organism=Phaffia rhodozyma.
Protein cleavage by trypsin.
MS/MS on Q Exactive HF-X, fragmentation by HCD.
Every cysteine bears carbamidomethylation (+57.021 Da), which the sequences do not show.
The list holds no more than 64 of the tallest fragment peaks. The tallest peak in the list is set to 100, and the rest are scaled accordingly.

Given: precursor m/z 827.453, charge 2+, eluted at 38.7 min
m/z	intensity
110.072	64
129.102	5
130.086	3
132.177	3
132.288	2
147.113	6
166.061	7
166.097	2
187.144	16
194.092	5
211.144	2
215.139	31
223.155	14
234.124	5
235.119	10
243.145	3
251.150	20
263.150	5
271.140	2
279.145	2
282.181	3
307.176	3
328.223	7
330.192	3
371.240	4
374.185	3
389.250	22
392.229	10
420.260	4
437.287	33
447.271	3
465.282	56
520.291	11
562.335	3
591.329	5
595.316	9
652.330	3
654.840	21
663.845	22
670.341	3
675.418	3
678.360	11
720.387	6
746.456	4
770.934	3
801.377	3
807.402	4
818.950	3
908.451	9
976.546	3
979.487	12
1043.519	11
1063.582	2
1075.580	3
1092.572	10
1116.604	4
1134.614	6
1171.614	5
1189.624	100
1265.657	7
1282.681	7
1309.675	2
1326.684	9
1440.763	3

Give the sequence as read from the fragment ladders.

For precursor m/z 827.453 and charge 2+: neutral mass 1652.891 Da.

y series, read from the C-terminus, beginning at water plus a proton (19.018):
y1 147.113: +128.095 = K
y ion 389.250: +242.137 = possibly E + L/I, or K + N
y ion 520.291: +131.041 = M
y ion 591.329: +71.038 = A
y ion 678.360: +87.031 = S
y ion 807.402: +129.042 = E
y ion 908.451: +101.049 = T
y ion 979.487: +71.036 = A
y ion 1092.572: +113.085 = L/I
y ion 1189.624: +97.052 = P
y ion 1326.684: +137.060 = H
Going from the last y ion to the whole peptide (MH+): 327.21 = a stretch that the mass alone does not identify

b series, read from the N-terminus, starting from a proton (1.007):
b2 215.139: +214.132 = possibly L/I + T
b3 328.223: +113.084 = L/I
b4 465.282: +137.059 = H
b5 562.335: +97.053 = P
b6 675.418: +113.083 = L/I
b7 746.456: +71.038 = A
b9 976.546: +230.090 = possibly E + T, or M + V
b10 1063.582: +87.036 = S
b11 1134.614: +71.032 = A
b12 1265.657: +131.043 = M
MH+ minus water minus the last b ion: 370.23 = a stretch that the mass alone does not identify

Result: {214.132}LHPLATESAM{242.137}K, incomplete where a mass is shown. Each L may be isoleucine.

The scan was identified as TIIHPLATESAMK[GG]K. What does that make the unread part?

214.132: TI, 214.132 by calculation
242.137: K[GG], 242.138 by calculation
Its calculated mass is 1652.892 Da, and the precursor gives 1652.891.

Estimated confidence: near certain
Fragment annotation: 110.07 imm(H), 129.10 y1-18, 130.09 y1-17, 147.11 y1, 187.14 a2, 211.14 int PL, 215.14 b2, 223.16 int IH-28, 235.12 int HP, 251.15 int IH, 282.18 int PLA, 328.22 b3, 371.24 y2-18, 374.19 int MK[GG], 389.25 y2, 437.29 a4, 447.27 b4-18, 465.28 b4, 520.29 y3, 562.34 b5, 591.33 y4, 595.32 y10^2, 654.84 y11-18^2, 663.85 y11^2, 675.42 b6, 678.36 y5, 720.39 y12^2, 746.46 b7, 807.40 y6, 908.45 y7, 976.55 b9, 979.49 y8, 1063.58 b10, 1092.57 y9, 1116.60 b11-18, 1134.61 b11, 1171.61 y10-18, 1189.62 y10, 1265.66 b12, 1326.68 y11